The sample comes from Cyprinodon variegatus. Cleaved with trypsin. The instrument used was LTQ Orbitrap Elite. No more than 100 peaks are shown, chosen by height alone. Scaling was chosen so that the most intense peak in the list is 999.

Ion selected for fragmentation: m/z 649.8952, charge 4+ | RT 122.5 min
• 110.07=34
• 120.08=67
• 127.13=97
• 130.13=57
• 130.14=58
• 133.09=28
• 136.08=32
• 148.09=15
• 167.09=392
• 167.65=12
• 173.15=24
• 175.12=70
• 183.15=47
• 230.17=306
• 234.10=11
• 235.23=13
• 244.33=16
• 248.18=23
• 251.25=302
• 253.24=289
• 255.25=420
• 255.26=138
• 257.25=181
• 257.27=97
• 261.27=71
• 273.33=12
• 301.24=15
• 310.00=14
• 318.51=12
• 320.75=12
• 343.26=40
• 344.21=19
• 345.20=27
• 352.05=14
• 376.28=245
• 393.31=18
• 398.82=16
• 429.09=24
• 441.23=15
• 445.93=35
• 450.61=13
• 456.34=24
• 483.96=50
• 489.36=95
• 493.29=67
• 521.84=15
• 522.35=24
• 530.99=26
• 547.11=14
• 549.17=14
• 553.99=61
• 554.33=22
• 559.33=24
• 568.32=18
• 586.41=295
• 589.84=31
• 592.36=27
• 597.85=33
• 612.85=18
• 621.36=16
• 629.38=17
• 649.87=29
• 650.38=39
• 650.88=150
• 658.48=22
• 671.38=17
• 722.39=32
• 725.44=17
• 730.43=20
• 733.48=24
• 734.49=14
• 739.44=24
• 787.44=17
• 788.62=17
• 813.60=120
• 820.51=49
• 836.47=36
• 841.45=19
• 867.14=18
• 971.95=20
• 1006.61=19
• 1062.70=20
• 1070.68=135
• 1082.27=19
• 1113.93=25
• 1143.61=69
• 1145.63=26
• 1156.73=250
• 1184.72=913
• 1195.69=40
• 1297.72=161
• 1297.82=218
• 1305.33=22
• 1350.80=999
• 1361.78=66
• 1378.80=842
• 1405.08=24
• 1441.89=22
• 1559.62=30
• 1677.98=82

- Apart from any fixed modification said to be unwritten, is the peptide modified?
  Yes, as follows: a TMT 6/10/11-plex tag on the N-terminus, a TMT 6/10/11-plex tag on K3, carbamidomethylation on C5, carbamidomethylation on H7 and a TMT 6/10/11-plex tag on K16.

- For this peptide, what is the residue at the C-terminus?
  K = lysine.

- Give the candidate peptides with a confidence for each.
  [TMT6plex]-IIK[TMT6plex]PC[Carbamidomethyl]NH[Carbamidomethyl]VLSVSFPIK[TMT6plex]
Estimated confidence: 0.90

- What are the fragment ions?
  110.07 [imm. H] | 120.08 [imm. F] | 127.13 [tag reporter] | 130.13 [tag reporter] | 130.14 [tag reporter] | 230.17 [cleaved tag] | 343.26 [b1+] | 376.28 [y1+] | 456.34 [b2+] | 489.36 [y2+] | 493.29 [b8+++] | 530.99 [b9+++] | 586.41 [y3+] | 730.43 [b8-H2O++] | 733.48 [y4+] | 734.49 [y4+ 13C] | 739.44 [b8++] | 813.60 [b3+] | 820.51 [y5+] | 1006.61 [y7+] | 1070.68 [b5+] | 1156.73 [a6+] | 1184.72 [b6+] | 1350.80 [a7+] | 1361.78 [b7-NH3+] | 1378.80 [b7+] | 1677.98 [b10+]

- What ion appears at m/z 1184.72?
  It is b6+ at m/z 1184.72: the first 6 residues (IIKPCN), charge 1+.

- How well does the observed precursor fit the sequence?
  The theoretical m/z is 649.8959, which gives an error of -1.0 ppm.